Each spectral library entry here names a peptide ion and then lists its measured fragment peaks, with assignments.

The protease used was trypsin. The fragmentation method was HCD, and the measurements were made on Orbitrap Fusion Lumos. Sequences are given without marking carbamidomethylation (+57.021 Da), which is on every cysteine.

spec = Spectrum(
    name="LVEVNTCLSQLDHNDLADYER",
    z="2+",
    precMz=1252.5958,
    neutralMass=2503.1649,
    peaks=[
    (138.056,147),
    (139.172,53),
    (139.228,42),
    (168.064,41),
    (175.119,310,"y1"),
    (178.291,51),
    (178.311,265),
    (183.112,81,"int. LS-H2O"),
    (185.165,341,"a2"),
    (201.122,74,"int. LS"),
    (204.087,116),
    (213.160,542,"b2"),
    (216.097,78,"int. NT"),
    (229.117,111,"int. VE"),
    (304.161,74,"y2"),
    (315.166,67,"int. VNT"),
    (325.152,60),
    (328.188,42,"int. VEV"),
    (342.203,646,"b3"),
    (343.159,79),
    (376.127,45,"int. NTC"),
    (413.276,70,"a4"),
    (426.198,63),
    (441.270,130,"b4"),
    (444.208,55,"int. EVNT"),
    (456.241,49),
    (467.225,894,"y3"),
    (489.213,68,"int. NTCL"),
    (555.317,77,"b5"),
    (557.287,70),
    (582.253,220,"y4"),
    (626.313,45),
    (638.350,79,"b6-H2O"),
    (639.338,51,"b6-NH3"),
    (653.287,290,"y5"),
    (656.363,99,"b6"),
    (699.315,39),
    (766.374,606,"y6"),
    (788.362,74,"y13^2"),
    (798.386,40,"b7-H2O"),
    (800.387,41),
    (816.396,82,"b7"),
    (844.899,39,"y14^2"),
    (881.398,217,"y7"),
    (911.456,40,"b8-H2O"),
    (912.455,65,"b8-NH3"),
    (916.406,74,"y15-NH3^2"),
    (924.917,101,"y15^2"),
    (966.427,56,"y16-H2O^2"),
    (975.447,165,"y16^2"),
    (975.938,221),
    (978.418,49,"y8-NH3"),
    (985.367,46),
    (995.443,446,"y8"),
    (997.461,51),
    (998.511,41,"b9-H2O"),
    (1016.510,40,"b9"),
    (1023.461,60,"y17-H2O^2"),
    (1023.953,98,"y17-NH3^2"),
    (1032.456,225,"y17^2"),
    (1072.985,55,"y18-H2O^2"),
    (1073.485,102,"y18-NH3^2"),
    (1081.993,258,"y18^2"),
    (1096.535,65),
    (1109.481,41),
    (1115.481,44,"y9-NH3"),
    (1129.506,39),
    (1132.504,1000,"y9"),
    (1137.512,81,"y19-H2O^2"),
    (1138.005,195,"y19-NH3^2"),
    (1139.784,40),
    (1146.525,231,"y19^2"),
    (1147.007,216),
    (1196.043,72,"y20^2"),
    (1230.535,61),
    (1235.080,87),
    (1243.604,135,"precursor-H2O^2"),
    (1244.091,515,"precursor-NH3^2"),
    (1247.533,605,"y10"),
    (1343.603,42,"y11-NH3"),
    (1360.615,513,"y11"),
    (1372.673,53,"b12"),
    (1471.644,123,"y12-NH3"),
    (1488.663,195,"y12"),
    (1509.722,91,"b13"),
    (1510.762,39),
    (1557.695,56,"y13-H2O"),
    (1558.662,136,"y13-NH3"),
    (1575.706,724,"y13"),
    (1577.690,137),
    (1671.760,51,"y14-NH3"),
    (1688.790,299,"y14"),
    (1690.807,50),
    (1738.796,128,"b15"),
    (1831.788,53,"y15-NH3"),
    (1848.838,215,"y15"),
    (1849.812,210),
    (1852.889,47),
    (1922.941,42,"b17"),
    (1949.852,130,"y16")
]
)
ID confidence: 99%

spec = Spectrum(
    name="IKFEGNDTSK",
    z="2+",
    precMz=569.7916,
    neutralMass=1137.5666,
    peaks=[
    (110.072,112),
    (112.086,13),
    (120.080,37,"F immonium"),
    (127.593,12),
    (128.154,13),
    (129.103,1000,"y1-H2O"),
    (129.439,15),
    (130.086,70,"y1-NH3"),
    (136.075,49),
    (139.051,14),
    (147.113,105,"y1"),
    (152.144,18),
    (154.159,27),
    (158.092,21),
    (159.078,17),
    (167.094,97),
    (175.119,86),
    (178.309,97),
    (197.164,37),
    (198.125,19),
    (199.177,17),
    (210.026,22),
    (212.437,17),
    (225.159,49,"b2-NH3"),
    (227.103,19),
    (234.145,58,"y2"),
    (242.186,108,"b2"),
    (243.187,20),
    (244.165,110),
    (250.398,22),
    (253.094,30),
    (293.222,143),
    (304.164,46),
    (309.128,27),
    (310.249,47),
    (311.243,18),
    (335.193,83,"y3"),
    (338.243,57),
    (352.164,27),
    (354.202,35),
    (360.139,22),
    (368.229,50),
    (371.234,38),
    (389.254,46,"b3"),
    (399.225,44),
    (420.177,18),
    (421.282,21),
    (432.624,18),
    (433.211,27),
    (439.295,105),
    (450.220,21,"y4"),
    (456.319,46),
    (457.194,21),
    (467.287,50),
    (504.736,31,"y9-NH3^2"),
    (505.295,28),
    (513.247,169,"y9^2"),
    (520.274,25),
    (524.381,24),
    (525.307,22),
    (534.244,23),
    (552.240,23),
    (552.375,70),
    (560.782,27,"precursor-H2O^2"),
    (561.283,38,"precursor-NH3^2"),
    (563.212,24),
    (582.259,21),
    (621.285,173,"y6"),
    (639.809,26),
    (664.259,23),
    (732.314,38,"y7-H2O"),
    (733.305,21,"y7-NH3"),
    (745.843,29),
    (750.325,162,"y7"),
    (879.387,50,"y8-H2O"),
    (897.396,694,"y8"),
    (1025.479,53)
]
)
ID confidence: 99%

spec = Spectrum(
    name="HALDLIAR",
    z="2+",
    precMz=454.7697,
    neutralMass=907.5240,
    peaks=[
    (110.072,1000,"H immonium"),
    (112.088,81,"R-NH3 immonium"),
    (115.087,79),
    (120.081,439),
    (129.066,105),
    (129.103,367),
    (130.066,96),
    (130.087,151),
    (132.081,96),
    (133.044,73),
    (136.076,737),
    (143.118,131),
    (147.113,221),
    (155.118,60),
    (157.134,60),
    (158.093,118,"y1-NH3"),
    (159.092,404),
    (166.114,89),
    (167.095,71),
    (169.134,56),
    (170.061,374),
    (171.113,60),
    (173.129,147),
    (174.088,54),
    (175.119,878,"y1"),
    (177.103,65),
    (181.110,279,"a2"),
    (183.113,81),
    (185.166,68),
    (186.127,100),
    (187.087,80),
    (187.145,79),
    (193.098,58),
    (197.129,111),
    (201.124,137),
    (202.083,134),
    (204.135,77),
    (209.105,484,"b2"),
    (212.104,60),
    (215.139,190),
    (221.092,95),
    (221.129,579),
    (230.636,294),
    (235.145,63),
    (241.134,254),
    (243.134,130),
    (249.124,100),
    (258.162,361),
    (269.128,80),
    (286.153,164),
    (288.204,88),
    (294.145,58),
    (300.158,61,"int. ALD"),
    (304.169,89),
    (324.129,80),
    (325.115,82),
    (331.222,76),
    (331.666,60),
    (342.142,174),
    (342.208,55),
    (358.212,96),
    (361.184,91),
    (388.198,120),
    (405.199,166),
    (433.711,251),
    (437.212,86,"b4"),
    (443.238,68),
    (445.708,82),
    (446.717,144),
    (460.265,68),
    (462.269,178),
    (472.215,76),
    (472.327,262,"y4"),
    (490.226,94),
    (505.259,60),
    (558.268,79),
    (574.297,459),
    (584.281,58),
    (587.261,151),
    (587.374,135),
    (589.764,58),
    (595.784,76),
    (602.291,66),
    (605.273,63),
    (615.787,58),
    (620.296,53),
    (622.300,885),
    (624.295,282),
    (644.311,114),
    (645.297,380),
    (662.321,120),
    (670.395,62),
    (687.381,115),
    (700.438,545,"y6"),
    (721.369,514),
    (744.403,414),
    (754.334,91),
    (771.475,702,"y7"),
    (792.371,66),
    (819.455,55)
]
)
ID confidence: 95%

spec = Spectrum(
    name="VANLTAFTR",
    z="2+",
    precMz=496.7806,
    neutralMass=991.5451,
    peaks=[
    (110.072,467),
    (120.081,609,"F immonium"),
    (129.103,651),
    (130.066,73),
    (130.087,205),
    (136.076,1000),
    (141.066,95),
    (141.103,66),
    (143.118,352,"a2"),
    (147.045,64),
    (147.113,375),
    (155.082,75),
    (157.134,218),
    (158.093,82,"y1-NH3"),
    (159.092,251),
    (169.061,56),
    (169.134,72),
    (170.060,61),
    (171.113,258,"b2"),
    (173.129,105),
    (174.038,107),
    (175.120,370,"y1"),
    (178.306,135),
    (183.056,67),
    (183.113,84),
    (185.129,94),
    (186.088,187),
    (187.144,67),
    (197.129,217),
    (199.107,61),
    (200.139,146),
    (201.124,137),
    (214.156,55),
    (215.139,69),
    (216.135,147),
    (226.155,92),
    (228.134,91),
    (233.165,187),
    (234.145,685),
    (235.145,214),
    (240.136,60),
    (251.151,58),
    (253.094,100),
    (254.150,111),
    (263.140,124),
    (285.157,243,"b3"),
    (312.122,61),
    (327.158,61),
    (332.158,76),
    (357.153,100),
    (380.177,63),
    (381.139,89),
    (393.209,123),
    (397.210,176),
    (400.170,69),
    (417.220,148),
    (420.225,73),
    (423.243,70),
    (425.185,58),
    (426.160,81),
    (437.214,95),
    (480.237,56),
    (482.275,60),
    (492.285,133),
    (494.274,307,"y4"),
    (535.262,227),
    (536.277,56),
    (546.266,268),
    (554.232,82),
    (573.330,113),
    (595.321,670,"y5"),
    (604.322,101),
    (614.354,111),
    (636.305,70),
    (644.365,140),
    (648.354,246),
    (664.818,194),
    (665.328,62),
    (666.361,63),
    (666.802,137),
    (667.316,57),
    (691.294,62),
    (702.422,62),
    (708.406,237,"y6"),
    (709.325,80),
    (709.423,65),
    (721.327,112),
    (725.471,75),
    (730.382,56),
    (731.375,104),
    (775.409,87),
    (785.410,219),
    (799.473,69),
    (800.455,56),
    (805.430,88),
    (822.449,514,"y7"),
    (876.461,87,"y8-NH3"),
    (893.486,235,"y8"),
    (898.493,66),
    (904.463,64)
]
)
ID confidence: 99%